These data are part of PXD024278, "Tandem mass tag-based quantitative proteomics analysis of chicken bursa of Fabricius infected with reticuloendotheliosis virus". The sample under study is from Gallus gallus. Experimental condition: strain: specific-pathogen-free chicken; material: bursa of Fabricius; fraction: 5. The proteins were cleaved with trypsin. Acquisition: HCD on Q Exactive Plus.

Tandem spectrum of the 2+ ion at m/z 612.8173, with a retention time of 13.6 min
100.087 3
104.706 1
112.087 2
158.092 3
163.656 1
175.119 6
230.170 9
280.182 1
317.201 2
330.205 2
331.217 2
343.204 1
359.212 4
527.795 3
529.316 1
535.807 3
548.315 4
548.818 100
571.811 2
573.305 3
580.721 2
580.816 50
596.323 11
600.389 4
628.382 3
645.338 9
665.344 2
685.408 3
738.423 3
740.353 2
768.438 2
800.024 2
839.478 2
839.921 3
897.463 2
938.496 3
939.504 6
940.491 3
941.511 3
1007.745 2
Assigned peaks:
immonium R-NH3	112.087
y1-NH3	158.092
y1	175.119
cleaved tag	230.170
a1	331.217
b1	359.212
b3	529.316
p-CH4SO(2+)	580.816
a4	600.389
b4	628.382
b5	685.408
b6-CH4SO	768.438
b7-CH4SO	839.478
First choice: (+229.16)-ELGVGM(+15.99)AM(+15.99)R, 90%
Mods: a TMT 6/10/11-plex tag on the N-terminus, oxidation on M6 and oxidation on M8
Chemical formula: C47[13C]4H90N13[15N]O16S2
Precursor mass error: -0.4 ppm
Intensity explained: 34%
Cleavages seen: 5 of 8
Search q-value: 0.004
Protein: Fatty acid binding protein 5 (FABP5, A0A1D5PPQ2)
Residues: 181-189
Species: Gallus gallus
Precursor neutral mass: 1223.620 Da